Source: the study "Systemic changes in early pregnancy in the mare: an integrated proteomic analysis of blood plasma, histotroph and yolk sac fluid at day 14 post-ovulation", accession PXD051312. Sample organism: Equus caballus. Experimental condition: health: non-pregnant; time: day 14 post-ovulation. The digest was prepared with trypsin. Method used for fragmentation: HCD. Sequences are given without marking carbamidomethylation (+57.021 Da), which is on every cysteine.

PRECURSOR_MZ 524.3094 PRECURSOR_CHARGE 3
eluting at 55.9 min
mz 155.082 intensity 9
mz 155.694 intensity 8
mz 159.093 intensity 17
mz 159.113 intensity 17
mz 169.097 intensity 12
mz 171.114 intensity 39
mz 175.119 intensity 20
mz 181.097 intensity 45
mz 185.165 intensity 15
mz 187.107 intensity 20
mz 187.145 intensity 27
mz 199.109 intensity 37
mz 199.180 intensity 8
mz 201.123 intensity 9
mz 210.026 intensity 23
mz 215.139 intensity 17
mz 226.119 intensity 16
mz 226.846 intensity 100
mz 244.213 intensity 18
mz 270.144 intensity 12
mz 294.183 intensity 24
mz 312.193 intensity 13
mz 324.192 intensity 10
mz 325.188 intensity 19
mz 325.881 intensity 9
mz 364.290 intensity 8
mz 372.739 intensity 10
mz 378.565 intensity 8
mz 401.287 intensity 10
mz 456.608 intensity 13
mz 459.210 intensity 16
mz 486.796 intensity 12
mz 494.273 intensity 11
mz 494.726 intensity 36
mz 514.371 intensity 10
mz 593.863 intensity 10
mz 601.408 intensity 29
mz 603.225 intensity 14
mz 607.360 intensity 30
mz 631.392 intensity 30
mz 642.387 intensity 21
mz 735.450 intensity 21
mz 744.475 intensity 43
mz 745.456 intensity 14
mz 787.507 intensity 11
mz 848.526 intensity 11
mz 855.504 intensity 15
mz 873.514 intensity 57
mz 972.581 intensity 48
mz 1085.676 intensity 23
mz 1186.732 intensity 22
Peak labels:
  159.113 y3^2
  169.097 b2-H2O
  187.107 b2
  201.123 y4-NH3^2
  270.144 b3-H2O
  294.183 internal PTL-H2O
  312.193 internal PTL
  372.739 y7^2
  486.796 y9^2
  593.863 y11^2
  631.392 y6
  642.387 y12^2
  744.475 y7
  855.504 y8-H2O
  873.514 y8
  972.581 y9
  1085.676 y10
  1186.732 y11
Assignment: VSTPTLVEIGRTLGK, secure, 99%
Molecular formula: C69H123N19O22; Theoretical neutral mass: 1569.9090 Da; Mass error: -1.7 ppm; Matched intensity: 37%; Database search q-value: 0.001; Source protein: Albumin (ALB, P35747); Specificity: one end was not made by the enzyme